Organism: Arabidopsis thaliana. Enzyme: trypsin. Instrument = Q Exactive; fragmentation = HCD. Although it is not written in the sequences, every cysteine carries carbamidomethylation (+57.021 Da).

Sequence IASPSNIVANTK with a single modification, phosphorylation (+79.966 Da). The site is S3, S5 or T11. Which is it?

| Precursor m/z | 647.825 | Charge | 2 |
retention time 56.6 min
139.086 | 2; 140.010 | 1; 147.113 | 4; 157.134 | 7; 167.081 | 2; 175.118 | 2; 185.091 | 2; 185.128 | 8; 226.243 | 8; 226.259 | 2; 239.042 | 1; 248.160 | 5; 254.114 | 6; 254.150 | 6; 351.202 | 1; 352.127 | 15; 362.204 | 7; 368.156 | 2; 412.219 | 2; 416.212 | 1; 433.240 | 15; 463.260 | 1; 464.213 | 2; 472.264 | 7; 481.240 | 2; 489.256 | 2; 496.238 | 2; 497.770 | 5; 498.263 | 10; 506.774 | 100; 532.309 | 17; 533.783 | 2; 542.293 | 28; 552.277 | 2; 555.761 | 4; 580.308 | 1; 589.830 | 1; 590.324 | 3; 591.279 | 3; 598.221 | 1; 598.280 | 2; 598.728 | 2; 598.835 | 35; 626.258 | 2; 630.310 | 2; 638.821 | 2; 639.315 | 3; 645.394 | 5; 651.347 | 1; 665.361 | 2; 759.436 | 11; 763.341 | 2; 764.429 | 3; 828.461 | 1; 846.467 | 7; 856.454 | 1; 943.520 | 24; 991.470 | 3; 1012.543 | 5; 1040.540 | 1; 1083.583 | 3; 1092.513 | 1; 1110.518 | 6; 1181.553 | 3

For b3 at 352.127, y9++ at 472.264 and y9 at 943.520, S3 gives a match and placement on S5 gives none. Ion(s) y4 at 433.240, y5 at 532.309 and y9 at 943.520: match for S3, no match for T11. The modification sits at S3, so the peptide is IAS(ph)PSNIVANTK.

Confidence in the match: 99%
Assigned peaks: y10-H3PO4++ = 506.774, p-H3PO4++ = 598.835, y11-H3PO4++ = 542.293, y9 = 943.520, y5 = 532.309, y4 = 433.240, b3 = 352.127, y7 = 759.436, b2 = 185.128, a2 = 157.134, y3 = 362.204, y9++ = 472.264, y8 = 846.467, b3-H3PO4 = 254.150, y10 = 1110.518, y10-H3PO4 = 1012.543, y6 = 645.394, y2 = 248.160, y1 = 147.113, y10++ = 555.761, y11++ = 591.279, y11 = 1181.553, y11-H3PO4 = 1083.583, b8-H3PO4 = 764.429, p-NH3++ = 639.315, internal PS = 185.091, b6-H3PO4 = 552.277, internal PS-H2O = 167.081, b7 = 763.341, b7-H3PO4 = 665.361, internal PSNI = 412.219, p-H2O++ = 638.821, b4-H3PO4 = 351.202, y8-H2O = 828.461, y4-NH3 = 416.212, y10-H2O = 1092.513, internal AS(ph) = 239.042, y9-H2O++ = 463.260